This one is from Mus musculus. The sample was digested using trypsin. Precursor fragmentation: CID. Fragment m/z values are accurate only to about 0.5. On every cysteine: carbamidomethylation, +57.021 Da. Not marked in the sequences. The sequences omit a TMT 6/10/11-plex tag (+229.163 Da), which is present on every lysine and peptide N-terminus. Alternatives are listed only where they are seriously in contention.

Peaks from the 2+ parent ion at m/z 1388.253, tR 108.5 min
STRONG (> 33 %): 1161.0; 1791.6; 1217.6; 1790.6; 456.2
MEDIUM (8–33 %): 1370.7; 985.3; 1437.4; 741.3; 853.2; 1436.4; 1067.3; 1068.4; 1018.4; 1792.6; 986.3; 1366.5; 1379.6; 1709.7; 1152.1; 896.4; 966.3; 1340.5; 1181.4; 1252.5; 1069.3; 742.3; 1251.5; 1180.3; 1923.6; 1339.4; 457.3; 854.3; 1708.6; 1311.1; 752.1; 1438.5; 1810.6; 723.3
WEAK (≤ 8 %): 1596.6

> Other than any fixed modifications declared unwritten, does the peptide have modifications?
None to report.

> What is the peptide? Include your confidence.
  IIPSTPFPQEGQALTLTCESK, 99%

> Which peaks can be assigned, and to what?
752.1 = y4 | 853.2 = y5 | 966.3 = y6 | 1067.3 = y7 | 1180.3 = y8 | 1251.5 = y9 | 1436.4 = y11 | 1790.6 = y14 | 1161.0 = y19^2 | 1217.6 = y20^2 | 456.2 = b2 | 741.3 = b5 | 985.3 = b7 | 1339.4 = b10 | 1708.6 = b14 | 723.3 = b5-H2O | 457.3 = b2 13C | 742.3 = b5 13C | 854.3 = y5 13C | 986.3 = b7 13C | 1437.4 = y11 13C

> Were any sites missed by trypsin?
No.